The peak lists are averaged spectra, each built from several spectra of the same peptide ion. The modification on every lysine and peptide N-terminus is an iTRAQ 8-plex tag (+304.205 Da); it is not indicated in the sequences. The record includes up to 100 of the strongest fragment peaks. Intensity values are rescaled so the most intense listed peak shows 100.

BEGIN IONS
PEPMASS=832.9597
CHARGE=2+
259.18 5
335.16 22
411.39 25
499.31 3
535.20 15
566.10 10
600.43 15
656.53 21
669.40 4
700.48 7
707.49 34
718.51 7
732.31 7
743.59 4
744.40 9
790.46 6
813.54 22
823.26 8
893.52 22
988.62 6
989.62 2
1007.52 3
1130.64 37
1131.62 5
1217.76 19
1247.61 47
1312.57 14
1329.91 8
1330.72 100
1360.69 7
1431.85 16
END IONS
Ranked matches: {"IQLGQGSAASITTN": "90%"}
Chemical formula: C63[13C]7H121N20[15N]O25
Matched intensity: 53%
Organism: Arabidopsis thaliana
Matched peaks:
  335.16 y3
  535.20 y5
  988.62 b7
  989.62 b7 iso1
  1130.64 b9
  1131.62 b9 iso1
  1217.76 b10
  1247.61 y13
  1330.72 b11
  1431.85 b12

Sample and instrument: Taxon: Arabidopsis thaliana. Method used for fragmentation: CID. Fragments were measured at unit resolution, so match them within 0.5 m/z.